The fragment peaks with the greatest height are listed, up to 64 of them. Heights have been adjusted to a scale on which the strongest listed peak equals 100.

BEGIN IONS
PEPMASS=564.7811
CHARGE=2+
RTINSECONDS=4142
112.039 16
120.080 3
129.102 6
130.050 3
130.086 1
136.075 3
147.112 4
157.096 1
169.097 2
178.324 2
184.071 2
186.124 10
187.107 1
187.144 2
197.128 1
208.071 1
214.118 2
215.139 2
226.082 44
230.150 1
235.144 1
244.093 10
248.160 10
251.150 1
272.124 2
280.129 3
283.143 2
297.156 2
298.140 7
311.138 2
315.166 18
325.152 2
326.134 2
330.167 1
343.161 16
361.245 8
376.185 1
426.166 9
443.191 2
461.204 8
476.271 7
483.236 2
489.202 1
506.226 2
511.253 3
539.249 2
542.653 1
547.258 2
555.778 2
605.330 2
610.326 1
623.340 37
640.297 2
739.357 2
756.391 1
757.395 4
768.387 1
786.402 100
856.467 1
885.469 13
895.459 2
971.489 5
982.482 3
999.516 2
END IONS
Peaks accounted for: 120.080 is immonium F, 129.102 is y1-H2O, 130.050 is b1, 130.086 is y1-NH3, 136.075 is immonium Y, 147.112 is y1, 186.124 is internal NV-CO, 187.144 is internal IT-CO, 197.128 is internal IT-H2O, 214.118 is internal NV, 215.139 is internal IT, 226.082 is b2-H2O, 230.150 is y2-H2O, 244.093 is b2, 248.160 is y2, 283.143 is internal YF-CO, 311.138 is internal YF, 315.166 is a3, 325.152 is b3-H2O, 326.134 is b3-NH3, 330.167 is internal DIT, 343.161 is b3, 361.245 is y3, 376.185 is internal FDI, 426.166 is internal YFD, 476.271 is y4, 489.202 is b4-NH3, 506.226 is b4, 539.249 is internal YFDI, 555.778 is prec-H2O^2, 605.330 is y5-H2O, 623.340 is y5, 768.387 is y6-H2O, 786.402 is y6, 885.469 is y7, 982.482 is y8-NH3, 999.516 is y8
Top candidate: (+42.01)-SNVYFDITK, probability 99%
Calculated mass: 1127.5499 Da
Precursor mass error: -2.0 ppm
Share of listed intensity explained: 81%
Cleavages seen: 8 of 8
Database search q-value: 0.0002
Measured neutral mass: 1127.548 Da

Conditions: The study covers Yarrowia lipolytica and Rhodotorula toruloides. Recorded for this sample: strain: IFO0880; material: cells; method: label-free data-dependent acquisition, Orbitrap Fusion Lumos. The enzyme used for digestion was trypsin. Fragmentation used: HCD.